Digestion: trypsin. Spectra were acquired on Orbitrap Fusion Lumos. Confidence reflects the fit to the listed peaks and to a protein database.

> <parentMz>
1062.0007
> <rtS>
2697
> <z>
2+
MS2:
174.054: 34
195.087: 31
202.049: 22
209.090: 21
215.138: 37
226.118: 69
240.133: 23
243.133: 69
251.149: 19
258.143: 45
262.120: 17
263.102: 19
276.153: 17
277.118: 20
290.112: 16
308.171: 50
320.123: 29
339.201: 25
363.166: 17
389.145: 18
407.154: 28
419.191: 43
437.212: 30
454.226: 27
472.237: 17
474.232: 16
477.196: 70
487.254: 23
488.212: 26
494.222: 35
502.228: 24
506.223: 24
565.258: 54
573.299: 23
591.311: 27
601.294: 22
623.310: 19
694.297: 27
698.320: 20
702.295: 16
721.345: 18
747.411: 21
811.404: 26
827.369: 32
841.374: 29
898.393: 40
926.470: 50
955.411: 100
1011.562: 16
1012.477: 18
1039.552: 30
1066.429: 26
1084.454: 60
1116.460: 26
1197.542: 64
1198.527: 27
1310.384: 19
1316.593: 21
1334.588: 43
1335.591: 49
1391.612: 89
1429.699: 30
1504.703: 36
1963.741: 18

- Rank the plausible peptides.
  {"VGFDSIIGHLEGGFEAW(diox)EK": 0.90}

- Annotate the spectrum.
  y(2) 276.153; y(3) 494.222; y(4) 565.258; y(5) 694.297; y(6) 841.374; y(7) 898.393; y(8) 955.411; y(9) 1084.454; y(10) 1197.542; y(11) 1334.588; y(12) 1391.612; y(13) 1504.703; y(18)^2 1012.477; b(4) 419.191; b(5) 506.223; b(9) 926.470; b(10) 1039.552; b(14) 1429.699; y(2)-18 258.143; y(3)-17 477.196; y(9)-18 1066.429; y(11)-18 1316.593; b(5)-18 488.212; b(6)-18 601.294; a(10) 1011.562; internal GH 195.087; internal LE-28 215.138; internal LE 243.133; internal HL 251.149; internal GGF 262.120; internal FD 263.102; internal FE 277.118; internal AW(diox) 290.112; internal IGH 308.171; internal GFD 320.123; internal GFDS 407.154; internal GHLE 437.212; y(11) 13C 1335.591

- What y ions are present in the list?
  y2, y3, y4, y5, y6, y7, y8, y9, y10, y11, y12, y13 and y18.